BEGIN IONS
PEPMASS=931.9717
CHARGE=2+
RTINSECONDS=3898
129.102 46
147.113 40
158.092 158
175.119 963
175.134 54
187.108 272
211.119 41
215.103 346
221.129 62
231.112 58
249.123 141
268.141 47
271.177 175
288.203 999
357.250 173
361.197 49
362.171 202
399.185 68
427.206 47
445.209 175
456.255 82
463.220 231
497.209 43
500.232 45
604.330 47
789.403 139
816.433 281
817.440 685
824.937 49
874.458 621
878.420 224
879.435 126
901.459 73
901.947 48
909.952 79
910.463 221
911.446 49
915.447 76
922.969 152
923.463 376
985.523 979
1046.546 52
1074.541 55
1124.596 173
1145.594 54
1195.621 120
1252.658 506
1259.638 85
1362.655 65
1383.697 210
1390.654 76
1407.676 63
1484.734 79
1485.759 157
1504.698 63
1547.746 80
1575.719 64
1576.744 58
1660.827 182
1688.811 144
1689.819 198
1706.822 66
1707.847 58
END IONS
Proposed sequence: DVFTMGARPVANMNALR [99%]
Modified residues: none; Matched intensity: 75%; Bonds covered: 11 of 16; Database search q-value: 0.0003; Precursor neutral mass: 1861.929 Da
Ion assignments:
158.092: y1-NH3
175.119: y1
187.108: a2
215.103: b2
221.129: int(FT-CO)
231.112: int(FT-H2O)
249.123: int(FT)
271.177: y2-NH3
288.203: y2
362.171: b3
445.209: b4-H2O
456.255: y4-NH3
463.220: b4
604.330: y5
789.403: y7
874.458: y16^2+
878.420: b8
922.969: precursor-H2O^2+
923.463: precursor-NH3^2+
985.523: y9
1046.546: a10
1074.541: b10
1124.596: y10-NH3
1195.621: y11-NH3
1252.658: y12-NH3
1259.638: b12
1383.697: y13-NH3
1390.654: b13
1484.734: y14-NH3
1504.698: b14
1547.746: a15
1575.719: b15
1660.827: a16
1688.811: b16
1689.819: b16 13C

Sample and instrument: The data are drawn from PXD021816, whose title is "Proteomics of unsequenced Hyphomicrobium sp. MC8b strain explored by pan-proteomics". The biological material was derived from Hyphomicrobium sp. MC8b. Recorded for this sample: strain: MC8b; material: cells; medium: mineral minimal medium; time: exponential phase; genome: PRJEB40967. Protein digestion was performed with trypsin. The data come from Q Exactive HF.